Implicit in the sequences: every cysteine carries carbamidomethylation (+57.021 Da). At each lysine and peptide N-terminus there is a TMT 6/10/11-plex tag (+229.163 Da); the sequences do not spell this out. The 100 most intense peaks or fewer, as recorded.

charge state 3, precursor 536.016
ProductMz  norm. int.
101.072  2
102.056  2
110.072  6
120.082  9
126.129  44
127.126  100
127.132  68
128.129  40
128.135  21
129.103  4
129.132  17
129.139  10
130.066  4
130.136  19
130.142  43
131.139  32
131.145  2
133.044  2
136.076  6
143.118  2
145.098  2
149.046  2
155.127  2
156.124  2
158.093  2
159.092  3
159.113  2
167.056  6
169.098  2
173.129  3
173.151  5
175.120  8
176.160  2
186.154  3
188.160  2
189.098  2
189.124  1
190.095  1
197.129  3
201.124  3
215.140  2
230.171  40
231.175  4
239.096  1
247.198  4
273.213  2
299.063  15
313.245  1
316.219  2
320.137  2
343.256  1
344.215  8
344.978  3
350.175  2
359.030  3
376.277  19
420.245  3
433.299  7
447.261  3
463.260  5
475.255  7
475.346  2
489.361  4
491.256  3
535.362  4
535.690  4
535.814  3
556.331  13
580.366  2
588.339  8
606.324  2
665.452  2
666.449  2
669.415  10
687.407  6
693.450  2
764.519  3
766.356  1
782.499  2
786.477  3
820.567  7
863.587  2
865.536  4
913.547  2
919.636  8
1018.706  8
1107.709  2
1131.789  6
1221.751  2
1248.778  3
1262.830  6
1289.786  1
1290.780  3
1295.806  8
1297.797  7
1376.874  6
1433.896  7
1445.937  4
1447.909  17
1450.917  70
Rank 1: NMLVVSKK, probability 99%
Modifications: only the fixed ones
Formula: C64[13C]12H135N14[15N]3O17S
Theoretical neutral mass: 1605.0256 Da
Cleavages seen: 6 of 7
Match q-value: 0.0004
Taxon: Cupriavidus necator
Precursor neutral mass: 1605.026 Da
Stretches of unproven order: S6-K7
Peak assignments: 127.126 (reporter) | 127.132 (reporter) | 126.129 (reporter) | 130.142 (reporter) | 230.171 (whole tag) | 128.129 (reporter) | 131.139 (reporter) | 128.135 (reporter) | 376.277 (y1+) | 130.136 (reporter) | 129.132 (reporter) | 129.139 (reporter) | 919.636 (y4+) | 344.215 (b1+) | 1018.706 (y5+) | 588.339 (b3+) | 820.567 (y3+) | 475.255 (b2+) | 687.407 (b4+) | 1131.789 (y6+) | 1262.830 (y7+) | 231.175 (whole tag iso1) | 447.261 (a2+) | 786.477 (b5+) | 316.219 (a1+) | 131.145 (reporter)

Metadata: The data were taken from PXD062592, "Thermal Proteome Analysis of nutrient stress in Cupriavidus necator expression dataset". Species of origin: Cupriavidus necator H16. Experimental condition: strain: H16; material: cells. Protease: trypsin. The instrument was Q Exactive. The software merged each recognised isotope cluster into one peak at charge 1.